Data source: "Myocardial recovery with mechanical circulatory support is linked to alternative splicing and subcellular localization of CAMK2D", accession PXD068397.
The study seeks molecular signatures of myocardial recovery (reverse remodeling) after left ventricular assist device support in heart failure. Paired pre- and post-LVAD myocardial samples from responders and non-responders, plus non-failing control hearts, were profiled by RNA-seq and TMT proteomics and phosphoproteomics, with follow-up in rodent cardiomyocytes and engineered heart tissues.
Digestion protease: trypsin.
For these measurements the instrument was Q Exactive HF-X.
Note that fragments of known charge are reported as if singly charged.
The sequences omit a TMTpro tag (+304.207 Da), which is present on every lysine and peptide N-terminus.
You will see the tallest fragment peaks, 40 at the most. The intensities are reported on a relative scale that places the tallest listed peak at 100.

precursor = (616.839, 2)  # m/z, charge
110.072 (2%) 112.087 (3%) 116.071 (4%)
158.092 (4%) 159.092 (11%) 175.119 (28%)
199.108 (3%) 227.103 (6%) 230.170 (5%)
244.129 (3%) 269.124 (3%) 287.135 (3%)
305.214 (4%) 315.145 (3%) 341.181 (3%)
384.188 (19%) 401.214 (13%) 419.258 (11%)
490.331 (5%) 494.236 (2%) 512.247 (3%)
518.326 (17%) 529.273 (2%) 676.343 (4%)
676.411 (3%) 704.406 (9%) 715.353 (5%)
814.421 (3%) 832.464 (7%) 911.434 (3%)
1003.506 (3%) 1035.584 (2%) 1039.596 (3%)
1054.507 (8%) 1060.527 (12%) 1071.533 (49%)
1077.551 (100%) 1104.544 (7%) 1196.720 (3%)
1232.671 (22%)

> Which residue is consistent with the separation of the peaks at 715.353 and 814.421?
Gap of 99.068 observed, consistent with residue mass 99.068 for valine (V).

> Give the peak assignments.
112.09 = R-NH3 immonium; 158.09 = y1-NH3+; 159.09 = W immonium; 175.12 = y1+; 287.14 = y2-NH3+; 305.21 = intact tag; 384.19 = y3-NH3+; 401.21 = y3+; 419.26 = b1+; 490.33 = a2+; 512.25 = y4-NH3+; 518.33 = b2+; 529.27 = y4+; 676.41 = a3+; 704.41 = b3+; 715.35 = y5+; 814.42 = y6+; 832.46 = b4+; 1232.67 = parent+

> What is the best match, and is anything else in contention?
NVWQPER
Posterior probability: 99%
Lower-ranked matches: none found